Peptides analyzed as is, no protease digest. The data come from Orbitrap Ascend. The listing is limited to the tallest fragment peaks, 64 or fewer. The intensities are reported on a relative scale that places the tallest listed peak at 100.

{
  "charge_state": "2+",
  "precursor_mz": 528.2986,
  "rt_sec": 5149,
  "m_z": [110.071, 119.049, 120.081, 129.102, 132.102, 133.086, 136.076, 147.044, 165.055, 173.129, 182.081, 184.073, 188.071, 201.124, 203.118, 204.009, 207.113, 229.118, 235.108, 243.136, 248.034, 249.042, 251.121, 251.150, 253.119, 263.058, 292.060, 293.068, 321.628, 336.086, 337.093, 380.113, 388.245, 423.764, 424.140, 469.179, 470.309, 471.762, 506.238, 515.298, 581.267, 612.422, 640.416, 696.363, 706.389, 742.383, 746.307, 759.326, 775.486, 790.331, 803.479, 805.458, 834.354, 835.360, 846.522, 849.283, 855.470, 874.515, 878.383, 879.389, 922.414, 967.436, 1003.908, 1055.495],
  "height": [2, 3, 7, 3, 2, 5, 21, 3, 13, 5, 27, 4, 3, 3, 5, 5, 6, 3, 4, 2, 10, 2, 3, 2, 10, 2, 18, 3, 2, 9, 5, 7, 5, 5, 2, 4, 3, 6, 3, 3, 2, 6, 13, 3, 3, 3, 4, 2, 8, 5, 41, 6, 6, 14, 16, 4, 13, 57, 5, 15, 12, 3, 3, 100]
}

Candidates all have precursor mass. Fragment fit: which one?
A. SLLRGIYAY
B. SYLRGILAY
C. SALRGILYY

Best fit: A
b and y ions matched in the spectrum: 9 for A, 4 for B and 2 for C.

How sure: confident, 99%
Matched peaks: [(136.076, "immonium Y"), (173.129, "a2"), (182.081, "y1"), (201.124, "b2"), (235.108, "y2-H2O"), (253.119, "y2"), (470.309, "b4"), (612.422, "a6"), (640.416, "b6"), (742.383, "y6"), (775.486, "a7"), (803.479, "b7"), (846.522, "a8"), (855.470, "y7"), (874.515, "b8")]